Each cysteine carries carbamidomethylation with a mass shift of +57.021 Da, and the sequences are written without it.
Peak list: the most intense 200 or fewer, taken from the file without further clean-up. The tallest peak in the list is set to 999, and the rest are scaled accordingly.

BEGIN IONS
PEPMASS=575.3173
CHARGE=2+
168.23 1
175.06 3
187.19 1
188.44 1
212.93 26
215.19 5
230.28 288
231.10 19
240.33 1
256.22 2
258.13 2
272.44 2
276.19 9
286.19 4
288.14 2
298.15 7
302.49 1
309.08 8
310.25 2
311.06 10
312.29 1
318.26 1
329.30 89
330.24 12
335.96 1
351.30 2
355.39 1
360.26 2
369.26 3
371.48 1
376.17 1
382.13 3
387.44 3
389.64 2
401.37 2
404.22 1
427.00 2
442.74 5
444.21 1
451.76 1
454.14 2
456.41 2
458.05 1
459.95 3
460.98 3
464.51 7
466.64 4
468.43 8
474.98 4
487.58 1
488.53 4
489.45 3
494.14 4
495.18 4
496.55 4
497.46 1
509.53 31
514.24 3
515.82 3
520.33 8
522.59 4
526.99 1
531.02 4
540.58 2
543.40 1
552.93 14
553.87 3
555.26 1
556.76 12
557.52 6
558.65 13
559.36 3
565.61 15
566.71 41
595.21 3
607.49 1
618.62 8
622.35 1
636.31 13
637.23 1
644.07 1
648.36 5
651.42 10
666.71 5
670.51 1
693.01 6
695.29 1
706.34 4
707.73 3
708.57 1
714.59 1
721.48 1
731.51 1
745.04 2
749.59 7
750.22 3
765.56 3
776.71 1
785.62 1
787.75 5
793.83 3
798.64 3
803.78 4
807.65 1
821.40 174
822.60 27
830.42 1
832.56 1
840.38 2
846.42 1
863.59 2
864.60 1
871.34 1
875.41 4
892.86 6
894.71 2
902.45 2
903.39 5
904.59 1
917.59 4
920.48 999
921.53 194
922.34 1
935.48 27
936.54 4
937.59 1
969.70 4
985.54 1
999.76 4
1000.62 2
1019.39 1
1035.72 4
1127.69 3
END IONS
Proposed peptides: {"ITGEIHGLVPN": 0.99}
PTMs: none
Calculated mass: 1148.6190 Da
Cleavage: one end was not made by the enzyme
Residues whose order the peaks leave open: I1-T2, G3-L8
Fragment annotation:
y2 230.28
y3 329.30
y9 935.48
b8 821.40
b9 920.48
b10 2+ 509.53
y2-NH3 212.93
b9 iso1 921.53
y9 iso1 936.54

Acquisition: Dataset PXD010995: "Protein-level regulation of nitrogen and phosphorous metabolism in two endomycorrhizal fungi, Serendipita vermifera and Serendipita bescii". Sample: Serendipita vermifera MAFF 305830. Conditions of this sample: method: 2D LC-MS/MS, LTQ Orbitrap. Proteolytic enzyme: trypsin. Fragment m/z values are accurate only to about 0.5.